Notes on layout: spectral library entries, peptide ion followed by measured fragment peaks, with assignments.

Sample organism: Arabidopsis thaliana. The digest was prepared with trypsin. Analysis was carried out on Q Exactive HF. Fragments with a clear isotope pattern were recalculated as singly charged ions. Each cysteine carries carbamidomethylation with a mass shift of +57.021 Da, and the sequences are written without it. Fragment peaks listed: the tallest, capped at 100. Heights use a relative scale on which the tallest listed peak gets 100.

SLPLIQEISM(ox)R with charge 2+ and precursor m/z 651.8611
m/z 101.071 (2) imm. Q
m/z 110.072 (4)
m/z 120.081 (13)
m/z 129.066 (2)
m/z 129.102 (9)
m/z 130.087 (3)
m/z 136.076 (6)
m/z 143.118 (1)
m/z 147.113 (7)
m/z 153.103 (1)
m/z 155.093 (3)
m/z 157.097 (2)
m/z 157.134 (2)
m/z 159.092 (1)
m/z 169.061 (1)
m/z 171.076 (1)
m/z 173.128 (31) a2+
m/z 175.119 (6) y1+
m/z 181.097 (2)
m/z 183.149 (24) int LP-CO
m/z 185.129 (2)
m/z 185.165 (2)
m/z 186.088 (2)
m/z 187.144 (1)
m/z 197.129 (1)
m/z 199.181 (3) int LI-CO
m/z 201.123 (10) b2+
m/z 211.144 (35) int LP
m/z 216.098 (10)
m/z 227.175 (1) int LI
m/z 228.134 (1)
m/z 233.165 (3)
m/z 242.150 (2) int IQ
m/z 245.096 (3)
m/z 246.181 (5)
m/z 261.159 (2)
m/z 270.142 (3)
m/z 288.203 (1)
m/z 296.234 (1)
m/z 298.140 (1)
m/z 298.175 (8) b3+
m/z 316.150 (2)
m/z 322.191 (2)
m/z 324.228 (11) int LPL
m/z 338.181 (2)
m/z 345.191 (2) y3-CH4SO+
m/z 378.181 (1)
m/z 383.265 (1) a4+
m/z 390.189 (1) y6++
m/z 392.160 (1) y3-NH3+
m/z 393.250 (3) b4-H2O+
m/z 394.156 (1)
m/z 406.176 (7)
m/z 407.190 (3)
m/z 409.186 (7) y3+
m/z 411.261 (5) b4+
m/z 413.165 (2)
m/z 446.732 (3) y7++
m/z 452.287 (4) int PLIQ
m/z 458.272 (2) y4-CH4SO+
m/z 477.250 (2)
m/z 485.248 (1)
m/z 515.331 (3)
m/z 522.272 (8) y4+
m/z 542.795 (1) y9-H2O++
m/z 543.290 (3) y9-NH3++
m/z 581.328 (3) int PLIQE
m/z 587.318 (4) y5-CH4SO+
m/z 613.308 (2)
m/z 617.273 (3)
m/z 631.309 (1)
m/z 643.394 (3)
m/z 693.304 (2)
m/z 694.407 (1)
m/z 702.401 (1)
m/z 715.373 (13) y6-CH4SO+
m/z 726.393 (2)
m/z 756.470 (2)
m/z 761.354 (1)
m/z 762.354 (2)
m/z 779.371 (26) y6+
m/z 827.502 (2)
m/z 828.457 (11) y7-CH4SO+
m/z 834.480 (1)
m/z 834.490 (2)
m/z 873.466 (7)
m/z 888.505 (1)
m/z 892.456 (24) y7+
m/z 941.542 (3) y8-CH4SO+
m/z 949.541 (2)
m/z 955.566 (1)
m/z 988.515 (2) y8-NH3+
m/z 1005.541 (9) y8+
m/z 1020.494 (2)
m/z 1038.596 (31) y9-CH4SO+
m/z 1053.549 (8)
m/z 1102.593 (100) y9+
m/z 1116.560 (1)
m/z 1117.535 (2)
m/z 1117.551 (15)
Confidence: 99%

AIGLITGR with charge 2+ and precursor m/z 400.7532
m/z 60.045 (3)
m/z 69.071 (3)
m/z 70.066 (7)
m/z 72.081 (19)
m/z 83.800 (2)
m/z 84.045 (2)
m/z 84.081 (3)
m/z 86.097 (100) imm. L/I
m/z 87.056 (2)
m/z 88.040 (1)
m/z 100.076 (2)
m/z 101.071 (4)
m/z 110.072 (1)
m/z 111.056 (2)
m/z 120.081 (9)
m/z 129.066 (2)
m/z 129.102 (4)
m/z 130.086 (2)
m/z 133.061 (9)
m/z 136.076 (5)
m/z 143.118 (6) int IG-CO
m/z 144.065 (2)
m/z 145.096 (2)
m/z 147.113 (3)
m/z 157.133 (35) a2+
m/z 171.113 (3) int IG
m/z 171.149 (2)
m/z 173.129 (4)
m/z 175.119 (8) y1+
m/z 183.113 (5)
m/z 183.150 (3)
m/z 185.128 (28) b2+
m/z 187.143 (2) int IT-CO
m/z 189.086 (3)
m/z 197.129 (2) int IT-H2O
m/z 199.180 (2)
m/z 201.123 (3)
m/z 207.113 (2)
m/z 215.139 (2) int IT
m/z 228.135 (2)
m/z 232.141 (3) y2+
m/z 237.183 (2)
m/z 242.150 (16) b3+
m/z 252.133 (1)
m/z 256.130 (3)
m/z 270.145 (1)
m/z 291.613 (2)
m/z 316.162 (2) y3-NH3+
m/z 327.238 (4) a4+
m/z 327.683 (2)
m/z 333.188 (9) y3+
m/z 345.223 (2)
m/z 355.231 (2) b4+
m/z 390.242 (4)
m/z 391.219 (2)
m/z 446.272 (20) y4+
m/z 473.310 (4)
m/z 489.277 (6)
m/z 544.318 (4)
m/z 559.355 (3) y5+
m/z 586.394 (3)
m/z 589.323 (2)
m/z 590.338 (2)
m/z 616.377 (38) y6+
m/z 687.415 (22)
m/z 799.477 (9)
Confidence: 98%

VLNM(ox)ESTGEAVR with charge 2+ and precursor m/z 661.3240
m/z 101.071 (2)
m/z 102.056 (2) imm. E
m/z 110.072 (1)
m/z 129.102 (5)
m/z 147.113 (3)
m/z 170.093 (7)
m/z 175.119 (24) y1+
m/z 181.061 (14)
m/z 182.068 (2)
m/z 183.113 (2)
m/z 185.165 (81) a2+
m/z 187.144 (5)
m/z 197.129 (7)
m/z 198.087 (6)
m/z 200.139 (1) int LN-CO
m/z 201.124 (3)
m/z 211.109 (2)
m/z 213.087 (1)
m/z 213.160 (47) b2+
m/z 215.139 (5)
m/z 223.242 (2)
m/z 228.134 (9) int LN
m/z 245.059 (6)
m/z 251.066 (2)
m/z 262.086 (36) int NM(ox)
m/z 274.188 (8) y2+
m/z 277.085 (6) int M(ox)E
m/z 282.180 (1)
m/z 305.097 (1)
m/z 310.100 (1)
m/z 326.171 (7)
m/z 327.132 (2)
m/z 327.203 (28) b3+
m/z 331.157 (2)
m/z 344.181 (7)
m/z 345.226 (20) y3+
m/z 357.075 (2)
m/z 374.103 (5)
m/z 375.169 (4) int LNM(ox)
m/z 382.246 (2)
m/z 391.128 (14) int NM(ox)E
m/z 403.163 (2)
m/z 410.239 (1) b4-CH4SO+
m/z 459.192 (2)
m/z 466.226 (2) y9-CH4SO++
m/z 474.234 (8) b4+
m/z 478.161 (2) int NM(ox)ES
m/z 487.184 (2)
m/z 494.213 (2)
m/z 498.228 (10) y9++
m/z 504.206 (4)
m/z 505.737 (3)
m/z 506.222 (6)
m/z 514.734 (10)
m/z 531.288 (41) y5+
m/z 538.719 (2)
m/z 571.280 (7)
m/z 579.788 (4)
m/z 585.274 (2) b5-H2O+
m/z 632.338 (37) y6+
m/z 643.314 (1)
m/z 651.830 (2)
m/z 652.313 (5)
m/z 683.349 (2)
m/z 701.359 (2) y7-H2O+
m/z 719.369 (85) y7+
m/z 762.362 (2)
m/z 791.349 (4)
m/z 830.402 (10) y8-H2O+
m/z 833.401 (2)
m/z 848.412 (85) y8+
m/z 859.404 (1)
m/z 877.376 (6)
m/z 878.387 (15)
m/z 931.447 (18) y9-CH4SO+
m/z 959.426 (4)
m/z 977.435 (7) b9+
m/z 977.449 (10)
m/z 995.448 (34) y9+
m/z 1004.453 (2)
m/z 1005.444 (1)
m/z 1028.457 (8)
m/z 1045.489 (49) y10-CH4SO+
m/z 1056.430 (4)
m/z 1074.444 (11)
m/z 1091.475 (13) y10-H2O+
m/z 1091.488 (1)
m/z 1106.492 (5)
m/z 1107.477 (2)
m/z 1109.490 (100) y10+
m/z 1120.448 (6)
m/z 1169.537 (2)
m/z 1204.554 (9) y11-H2O+
m/z 1207.536 (1)
m/z 1222.576 (24) y11+
m/z 1233.545 (11)
m/z 1234.529 (6)
m/z 1240.617 (14)
m/z 1257.638 (24)
m/z 1304.603 (8)
Confidence: 99%

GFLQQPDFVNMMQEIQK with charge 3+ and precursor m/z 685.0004
m/z 146.092 (6)
m/z 147.113 (20) y1+
m/z 170.092 (7)
m/z 175.119 (4)
m/z 177.102 (35) a2+
m/z 183.149 (4)
m/z 185.092 (5) int PD-CO
m/z 205.097 (34) b2+
m/z 211.143 (4)
m/z 213.087 (27) int PD
m/z 214.119 (7) int VN
m/z 218.095 (9) int NM-CO
m/z 219.149 (5)
m/z 225.124 (3)
m/z 228.135 (3)
m/z 230.114 (4) int QE-CO
m/z 233.165 (4)
m/z 239.115 (7)
m/z 240.097 (11) int QE-H2O
m/z 240.134 (5)
m/z 242.150 (36) int LQ
m/z 246.090 (8) int NM
m/z 257.124 (21) int QQ
m/z 257.161 (13) y2-H2O+
m/z 258.109 (9) int QE
m/z 258.145 (23) y2-NH3+
m/z 273.160 (5)
m/z 275.171 (25) y2+
m/z 318.181 (33) b3+
m/z 324.119 (6)
m/z 332.159 (4)
m/z 333.156 (7)
m/z 335.208 (9)
m/z 341.144 (5) int QPD
m/z 353.179 (9) int QEI-H2O
m/z 360.153 (28) int PDF
m/z 370.208 (14) int LQQ
m/z 371.190 (8) int QEI
m/z 388.256 (23) y3+
m/z 389.149 (13) int MQE
m/z 413.217 (4)
m/z 416.194 (4)
m/z 431.229 (10)
m/z 443.190 (16)
m/z 446.239 (21) b4+
m/z 452.178 (4)
m/z 454.223 (5) y7++
m/z 459.221 (14) int PDFV
m/z 463.266 (6)
m/z 471.187 (7)
m/z 499.278 (5)
m/z 502.234 (7) y8-H2O++
m/z 517.298 (26) y4+
m/z 520.185 (5) int MMQE
m/z 554.811 (4)
m/z 556.241 (3)
m/z 557.269 (7) b5-NH3+
m/z 564.250 (6)
m/z 570.257 (7)
m/z 573.266 (16) int PDFVN
m/z 574.297 (32) b5+
m/z 627.347 (7) y5-H2O+
m/z 628.331 (27) y5-NH3+
m/z 634.230 (10)
m/z 645.356 (56) y5+
m/z 677.325 (3)
m/z 701.324 (4)
m/z 704.305 (9) int PDFVNM
m/z 725.468 (9)
m/z 729.351 (4)
m/z 731.841 (5) y12-NH3++
m/z 732.333 (3)
m/z 759.370 (6) y6-NH3+
m/z 776.396 (100) y6+
m/z 786.379 (8) b7+
m/z 805.388 (4)
m/z 815.339 (4)
m/z 822.413 (5)
m/z 895.570 (3)
m/z 898.480 (6)
m/z 907.437 (45) y7+
m/z 916.424 (7) b8-NH3+
m/z 917.414 (7)
m/z 933.443 (28) b8+
m/z 935.526 (5)
m/z 1004.455 (19) y8-NH3+
m/z 1021.479 (81) y8+
m/z 1023.469 (10)
m/z 1032.482 (8)
m/z 1092.457 (4)
m/z 1103.522 (4) y9-NH3+
m/z 1120.547 (8) y9+
m/z 1121.534 (4)
m/z 1146.558 (12) b10+
m/z 1267.616 (4) y10+
m/z 1277.597 (4) b11+
m/z 1479.687 (14)
m/z 1479.700 (21) y12+
m/z 1572.722 (9)
m/z 1589.740 (22) y13-H2O+
Confidence: 99%

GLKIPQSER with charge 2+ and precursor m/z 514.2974
m/z 72.081 (3)
m/z 84.081 (5) imm. K-NH3
m/z 86.097 (9) imm. L/I
m/z 110.072 (8)
m/z 129.102 (67)
m/z 131.118 (4)
m/z 143.118 (10) a2+
m/z 171.112 (4) b2+
m/z 175.119 (7) y1+
m/z 185.165 (2)
m/z 197.166 (3)
m/z 223.155 (11)
m/z 232.111 (1)
m/z 242.185 (3) int LK
m/z 246.127 (2)
m/z 251.150 (7)
m/z 274.122 (4)
m/z 281.197 (2) b3-H2O+
m/z 299.208 (9) b3+
m/z 384.297 (3) a4+
m/z 394.281 (8) b4-H2O+
m/z 412.291 (30) b4+
m/z 457.709 (3)
m/z 540.289 (2)
m/z 599.277 (2) y5-NH3+
m/z 616.305 (100) y5+
m/z 635.321 (1)
m/z 655.317 (5)
m/z 677.353 (2)
m/z 729.388 (20) y6+
m/z 754.382 (7)
m/z 776.427 (12)
m/z 857.483 (15) y7+
m/z 889.513 (4)
m/z 914.412 (2)
m/z 1009.554 (2)
m/z 1026.586 (48)
Confidence: 99%